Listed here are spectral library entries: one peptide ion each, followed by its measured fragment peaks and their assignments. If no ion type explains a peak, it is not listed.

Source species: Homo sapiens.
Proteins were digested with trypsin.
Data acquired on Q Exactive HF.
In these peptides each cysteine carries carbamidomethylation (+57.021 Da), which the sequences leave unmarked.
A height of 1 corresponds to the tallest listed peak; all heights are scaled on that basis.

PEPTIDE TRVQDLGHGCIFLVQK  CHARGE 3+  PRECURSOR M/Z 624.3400
964.5249 | 0.081 (y8) / 798.9089 | 0.090 (b14++) / 770.4131 | 0.282 (b7) / 749.3801 | 0.126 (b13++) / 692.8396 | 0.459 (b12++) / 619.3060 | 0.660 (b11++) / 600.3073 | 0.329 (b5) / 562.7656 | 0.761 (b10++)
482.7499 | 0.087 (b9++) / 258.1435 | 0.251 (y2-NH3) / 257.1617 | 0.077 (y2-H2O) / 171.1119 | 0.130 (internal LG) / 147.1123 | 0.316 (y1) / 130.0860 | 0.313 (y1-NH3) / 129.1023 | 1.000 (y1-H2O) / 120.0806 | 0.270 (immonium F)
110.0718 | 0.631 (immonium H) / 101.0710 | 0.102 (immonium Q)
Est. probability: 99%